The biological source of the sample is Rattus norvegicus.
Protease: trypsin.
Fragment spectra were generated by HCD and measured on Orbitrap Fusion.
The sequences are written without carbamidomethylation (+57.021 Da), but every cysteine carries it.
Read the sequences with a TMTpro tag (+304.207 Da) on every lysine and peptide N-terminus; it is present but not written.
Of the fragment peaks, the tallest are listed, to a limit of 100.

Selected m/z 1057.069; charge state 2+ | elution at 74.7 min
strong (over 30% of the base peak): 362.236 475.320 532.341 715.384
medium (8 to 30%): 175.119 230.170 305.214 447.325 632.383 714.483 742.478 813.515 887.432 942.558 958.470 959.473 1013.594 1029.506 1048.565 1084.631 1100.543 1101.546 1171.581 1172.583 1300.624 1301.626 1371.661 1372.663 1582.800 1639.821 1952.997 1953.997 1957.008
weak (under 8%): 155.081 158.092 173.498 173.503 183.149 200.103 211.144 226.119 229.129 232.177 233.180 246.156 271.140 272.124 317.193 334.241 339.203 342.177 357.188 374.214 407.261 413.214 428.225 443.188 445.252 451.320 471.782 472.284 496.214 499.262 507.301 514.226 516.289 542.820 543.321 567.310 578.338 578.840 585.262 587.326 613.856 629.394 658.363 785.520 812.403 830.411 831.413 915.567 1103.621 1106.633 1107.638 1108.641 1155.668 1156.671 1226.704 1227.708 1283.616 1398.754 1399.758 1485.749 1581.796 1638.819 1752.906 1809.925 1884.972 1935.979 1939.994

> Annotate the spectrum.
{"155.081": "int(GP)", "158.092": "y1-NH3", "175.119": "y1", "183.149": "int(PL-CO)", "200.103": "int(AAG)", "211.144": "int(PL)", "229.129": "y2-NH3", "246.156": "y2", "271.140": "int(AAAG)", "272.124": "int(AEA)", "305.214": "cleaved tag", "317.193": "y3", "334.241": "a1", "339.203": "int(GPLA)", "357.188": "y4-NH3", "362.236": "b1", "374.214": "y4", "428.225": "y5-NH3", "445.252": "y5", "447.325": "a2", "475.320": "b2", "499.262": "y6-NH3", "516.289": "y6", "532.341": "b3", "587.326": "y7", "629.394": "b4", "658.363": "y8", "714.483": "a5", "715.384": "y9", "742.478": "b5", "785.520": "a6", "812.403": "y10-H2O", "813.515": "b6", "830.411": "y10", "887.432": "y11", "942.558": "b7", "958.470": "y12", "959.473": "y12 isotope", "1013.594": "b8", "1029.506": "y13", "1048.565": "parent-NH3²⁺", "1084.631": "b9", "1100.543": "y14", "1101.546": "y14 isotope", "1155.668": "b10", "1171.581": "y15", "1172.583": "y15 isotope", "1226.704": "b11", "1227.708": "b11 isotope", "1300.624": "y16", "1371.661": "y17", "1398.754": "b13", "1581.796": "y19", "1638.819": "y20"}

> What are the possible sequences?
GLGPLAEAAAAGDGAAAAGAAR
Match probability: 0.99